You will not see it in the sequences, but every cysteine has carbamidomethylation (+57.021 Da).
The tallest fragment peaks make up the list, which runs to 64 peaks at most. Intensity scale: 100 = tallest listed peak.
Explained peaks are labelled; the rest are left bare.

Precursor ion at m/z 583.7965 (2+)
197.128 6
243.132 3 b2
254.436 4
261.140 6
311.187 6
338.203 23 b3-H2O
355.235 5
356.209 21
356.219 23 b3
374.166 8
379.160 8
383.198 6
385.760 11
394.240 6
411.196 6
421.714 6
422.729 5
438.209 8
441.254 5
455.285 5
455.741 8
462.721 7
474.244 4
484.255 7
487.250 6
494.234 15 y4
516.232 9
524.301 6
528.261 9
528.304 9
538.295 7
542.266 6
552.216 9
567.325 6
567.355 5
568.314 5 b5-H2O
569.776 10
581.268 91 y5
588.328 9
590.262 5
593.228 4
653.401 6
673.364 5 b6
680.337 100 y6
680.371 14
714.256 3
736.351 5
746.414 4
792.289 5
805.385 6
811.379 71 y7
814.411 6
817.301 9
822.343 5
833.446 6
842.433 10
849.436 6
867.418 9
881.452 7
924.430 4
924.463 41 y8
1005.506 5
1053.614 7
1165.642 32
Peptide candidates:
- Q[Deamidated]LLMVSGFDR: 98%
Chemical formula: C51H83N13O16S; Precursor mass error: -1.5 ppm; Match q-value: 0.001; Taxon: Caulobacter vibrioides

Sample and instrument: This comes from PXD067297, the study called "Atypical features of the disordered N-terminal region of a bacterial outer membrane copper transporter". Sample organism: Caulobacter vibrioides NA1000. Conditions of this sample: strain: NA1000; medium: PYE. enzyme=trypsin. Acquisition instrument: timsTOF Pro.